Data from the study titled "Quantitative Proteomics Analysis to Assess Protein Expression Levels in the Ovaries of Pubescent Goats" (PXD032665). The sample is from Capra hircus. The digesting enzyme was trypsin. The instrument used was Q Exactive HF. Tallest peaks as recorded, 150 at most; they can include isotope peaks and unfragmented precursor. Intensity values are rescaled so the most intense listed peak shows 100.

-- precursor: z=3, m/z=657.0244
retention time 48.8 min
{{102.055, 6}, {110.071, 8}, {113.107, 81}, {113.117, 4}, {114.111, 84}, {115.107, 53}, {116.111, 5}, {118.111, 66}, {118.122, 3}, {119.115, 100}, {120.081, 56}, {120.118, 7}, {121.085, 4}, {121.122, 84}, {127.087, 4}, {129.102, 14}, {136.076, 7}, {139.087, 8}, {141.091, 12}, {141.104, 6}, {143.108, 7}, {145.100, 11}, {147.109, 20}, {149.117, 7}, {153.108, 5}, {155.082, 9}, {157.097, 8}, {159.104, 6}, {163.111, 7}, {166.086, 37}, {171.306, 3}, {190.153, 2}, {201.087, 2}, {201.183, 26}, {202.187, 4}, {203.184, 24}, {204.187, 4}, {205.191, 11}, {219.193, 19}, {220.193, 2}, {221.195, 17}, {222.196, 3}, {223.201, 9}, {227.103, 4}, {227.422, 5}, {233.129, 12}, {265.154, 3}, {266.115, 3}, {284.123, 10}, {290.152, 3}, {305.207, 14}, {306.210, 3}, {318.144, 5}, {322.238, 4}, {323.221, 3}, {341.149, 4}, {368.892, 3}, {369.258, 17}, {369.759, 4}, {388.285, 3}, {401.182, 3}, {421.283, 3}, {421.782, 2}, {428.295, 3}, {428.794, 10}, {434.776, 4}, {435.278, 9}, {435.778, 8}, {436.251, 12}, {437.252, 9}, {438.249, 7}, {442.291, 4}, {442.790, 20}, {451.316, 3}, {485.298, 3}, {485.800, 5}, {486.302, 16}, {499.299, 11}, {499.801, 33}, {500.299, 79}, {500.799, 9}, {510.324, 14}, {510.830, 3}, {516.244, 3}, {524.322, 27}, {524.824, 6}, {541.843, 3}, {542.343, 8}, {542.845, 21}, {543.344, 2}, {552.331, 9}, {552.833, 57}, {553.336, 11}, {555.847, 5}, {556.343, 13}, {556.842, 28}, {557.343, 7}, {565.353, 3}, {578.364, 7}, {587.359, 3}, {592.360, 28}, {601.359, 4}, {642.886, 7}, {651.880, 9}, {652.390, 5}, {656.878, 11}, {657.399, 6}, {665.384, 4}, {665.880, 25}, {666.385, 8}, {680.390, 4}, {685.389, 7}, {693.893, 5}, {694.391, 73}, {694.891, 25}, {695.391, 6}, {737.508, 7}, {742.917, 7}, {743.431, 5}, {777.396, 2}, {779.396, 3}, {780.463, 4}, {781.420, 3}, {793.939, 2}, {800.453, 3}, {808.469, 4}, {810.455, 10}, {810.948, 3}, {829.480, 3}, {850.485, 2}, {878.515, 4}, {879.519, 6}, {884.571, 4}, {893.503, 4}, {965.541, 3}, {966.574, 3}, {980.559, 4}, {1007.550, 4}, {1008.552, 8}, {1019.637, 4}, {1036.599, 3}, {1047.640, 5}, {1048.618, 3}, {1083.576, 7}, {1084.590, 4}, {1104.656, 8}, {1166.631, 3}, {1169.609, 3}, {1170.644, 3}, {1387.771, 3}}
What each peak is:
- y1+, 166.086
- y2+, 265.154
- b1+, 737.508
- b1++, 369.258
- b2+, 884.571
- b2++, 442.790
- b3+, 1047.640
- b3++, 524.322
- b4+, 1104.656
- b4++, 552.833
- b5++, 601.359
- b6++, 665.880
- b7+, 1387.771
- b7++, 694.391
- b8++, 742.917
- b5-H2O++, 592.360
- b7-H2O++, 685.389
- a3+, 1019.637
- internal-GPE, 284.123
- internal-YGP, 318.144
- imm E, 102.055
- imm Y, 136.076
- reporter ion, 113.107
- reporter ion, 113.117
- reporter ion, 114.111
- reporter ion, 115.107
- reporter ion, 116.111
- reporter ion, 118.111
- reporter ion, 118.122
- reporter ion, 119.115
- reporter ion, 120.118
- reporter ion, 121.122
- b1++ isotope, 369.759
- b3++ isotope, 524.824
- b4++ isotope, 553.336
- b6++ isotope, 666.385
- b7++ isotope, 694.891
- b7++ 2nd isotope, 695.391
Possible identities: {"[iTRAQ8plex]-K[iTRAQ8plex]FYGPEGPYGVF": "99%"}
Mods: an iTRAQ 8-plex tag on the N-terminus and an iTRAQ 8-plex tag on K1 | Calculated monoisotopic mass: 1968.0607 Da | Mass error: -4.7 ppm | Share of listed intensity explained: 50% | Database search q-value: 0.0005 | Protein: Membrane-associated progesterone receptor component 1 (PGRMC1, A0A452DL24) | Protein positions: 104-115 | Protein's organism: Capra hircus | Cleavage: one end was not made by the enzyme | Order not shown by the fragments: Y9-G10